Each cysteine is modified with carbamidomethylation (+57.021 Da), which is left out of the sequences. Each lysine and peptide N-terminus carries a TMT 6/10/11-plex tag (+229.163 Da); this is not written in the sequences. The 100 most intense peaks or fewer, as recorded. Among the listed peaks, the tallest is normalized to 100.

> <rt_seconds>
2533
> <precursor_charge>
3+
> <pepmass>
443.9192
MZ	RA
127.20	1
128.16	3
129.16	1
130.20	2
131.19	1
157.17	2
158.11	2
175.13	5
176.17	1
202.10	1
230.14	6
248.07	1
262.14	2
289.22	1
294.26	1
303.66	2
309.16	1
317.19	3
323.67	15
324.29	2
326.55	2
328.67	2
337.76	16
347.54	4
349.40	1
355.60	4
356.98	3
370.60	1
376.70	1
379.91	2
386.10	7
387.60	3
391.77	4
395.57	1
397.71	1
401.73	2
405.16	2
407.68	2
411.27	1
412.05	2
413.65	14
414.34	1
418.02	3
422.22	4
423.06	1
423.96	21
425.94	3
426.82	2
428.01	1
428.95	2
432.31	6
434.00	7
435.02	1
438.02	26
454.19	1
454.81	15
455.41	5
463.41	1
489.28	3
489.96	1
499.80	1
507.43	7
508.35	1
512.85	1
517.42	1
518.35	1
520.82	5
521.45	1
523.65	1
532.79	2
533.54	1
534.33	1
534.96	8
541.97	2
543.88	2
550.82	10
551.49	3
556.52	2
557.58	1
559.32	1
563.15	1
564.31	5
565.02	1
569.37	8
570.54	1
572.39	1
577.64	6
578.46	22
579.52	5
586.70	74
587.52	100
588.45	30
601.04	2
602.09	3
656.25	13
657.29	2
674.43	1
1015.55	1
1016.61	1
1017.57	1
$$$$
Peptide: SKPHCSR
Est. probability: 0.99
Modifications: only the fixed ones
Elemental formula: C50[13C]8H98N16[15N]2O15S
Precursor error: -2.3 ppm
Matched intensity: 23%
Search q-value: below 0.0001
Measured neutral mass: 1328.736 Da
Order taken from the database: P3-H4
Marked peaks: 157.17 y1-H2O, 175.13 y1, 262.14 y2, 317.19 b1, 337.76 b2++, 405.16 y3-NH3, 422.22 y3, 423.06 y3 13C, 438.02 p-H2O+++, 454.81 b4++, 507.43 y6++, 534.96 b5++, 578.46 b6++, 656.25 y5, 657.29 y5 13C

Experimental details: The sample derives from Rattus norvegicus. Sample details: strain: Han Wistar (RjHan:WI); time: 12 weeks on diet; diet: CDAA and CSAA animals mixed in one TMT plex. The digestion used trypsin. Instrument = Orbitrap Fusion Lumos; fragmentation = CID. Low-resolution MS/MS; allow 0.5 m/z on fragment masses.